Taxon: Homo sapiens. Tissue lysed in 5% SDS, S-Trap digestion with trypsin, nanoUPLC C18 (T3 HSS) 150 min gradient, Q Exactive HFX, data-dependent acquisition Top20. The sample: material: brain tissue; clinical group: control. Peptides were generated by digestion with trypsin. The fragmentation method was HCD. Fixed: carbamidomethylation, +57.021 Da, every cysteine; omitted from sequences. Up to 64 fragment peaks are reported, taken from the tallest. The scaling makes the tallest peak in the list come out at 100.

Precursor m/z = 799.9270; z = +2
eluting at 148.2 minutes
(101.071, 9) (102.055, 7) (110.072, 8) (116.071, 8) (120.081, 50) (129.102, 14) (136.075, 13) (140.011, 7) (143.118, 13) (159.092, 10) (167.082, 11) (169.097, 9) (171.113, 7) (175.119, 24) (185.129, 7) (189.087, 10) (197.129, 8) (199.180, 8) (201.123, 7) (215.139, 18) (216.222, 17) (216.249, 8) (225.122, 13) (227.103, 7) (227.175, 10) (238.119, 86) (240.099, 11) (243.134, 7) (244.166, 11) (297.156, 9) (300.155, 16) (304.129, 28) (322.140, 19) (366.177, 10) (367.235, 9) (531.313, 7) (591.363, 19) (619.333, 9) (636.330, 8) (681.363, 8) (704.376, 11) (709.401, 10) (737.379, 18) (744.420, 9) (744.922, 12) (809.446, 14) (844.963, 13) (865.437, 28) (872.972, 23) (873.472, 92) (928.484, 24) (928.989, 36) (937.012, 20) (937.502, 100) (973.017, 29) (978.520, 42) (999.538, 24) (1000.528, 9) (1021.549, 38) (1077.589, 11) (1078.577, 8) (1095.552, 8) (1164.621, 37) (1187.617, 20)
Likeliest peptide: SSFISVLQTSSSSLR (firm)
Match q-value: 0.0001 | Order not fixed by the main ion series: S1-F3, S10-L14
Fragment matches:
m/z 101.071: imm. Q
m/z 120.081: imm. F
m/z 175.119: y1
m/z 304.129: b3-H2O
m/z 322.140: b3
m/z 636.330: y6
m/z 704.376: y13-NH3++
m/z 737.379: y7
m/z 865.437: y8
m/z 978.520: y9
m/z 1077.589: y10
m/z 1164.621: y11